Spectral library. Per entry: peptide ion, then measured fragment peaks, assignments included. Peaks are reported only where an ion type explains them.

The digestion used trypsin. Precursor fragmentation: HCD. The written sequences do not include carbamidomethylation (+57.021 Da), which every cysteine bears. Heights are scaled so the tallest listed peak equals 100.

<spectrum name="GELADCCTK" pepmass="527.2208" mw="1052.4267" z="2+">
<Mz>74.060 84.044 84.081 86.096 102.055 129.102 130.086 133.043 147.112 159.076 187.071 230.150 248.161 272.160 282.147 300.154 408.190 568.221 683.247 754.283</Mz>
<y>5 15 24 100 8 41 10 4 12 39 44 2 3 2 2 9 5 8 12 11</y>
<assignment>"immonium T" "immonium E-18" "immonium K-17" "immonium L/I" "immonium E" "y1-18" "y1-17" "immonium C(cam)" "y1" "a2" "b2" "y2-18" "y2" "a3" "b3-18" "b3" "y3" "y4" "y5" "y6"</assignment>
</spectrum>
Confidence: almost certain

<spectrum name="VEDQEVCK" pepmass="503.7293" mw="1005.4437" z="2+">
<Mz>72.081 84.045 84.081 88.039 101.071 101.108 102.055 129.102 130.086 133.043 147.112 201.123 227.065 229.117 244.092 245.075 258.107 260.106 289.131 290.113 307.142 344.145 355.124 357.175 373.133 406.209 472.201 517.243 535.252 601.247 646.284 663.307 778.339 907.380</Mz>
<y>100 4 8 2 2 1 12 7 5 3 7 40 2 19 7 2 2 2 4 2 33 2 2 1 10 10 4 2 5 1 5 6 20 13</y>
<assignment>"immonium V" "immonium E-18" "immonium K-17" "immonium D" "immonium Q" "immonium K" "immonium E" "y1-18" "y1-17" "immonium C(cam)" "y1" "a2" "int ED-18" "b2" "int DQ" "int ED" "int QE" "int VC" "y2-18" "y2-17" "y2" "b3" "int EDQ-18" "int QEV" "int EDQ" "y3" "b4" "y4-18" "y4" "b5" "y5-17" "y5" "y6" "y7"</assignment>
</spectrum>
Confidence: almost certain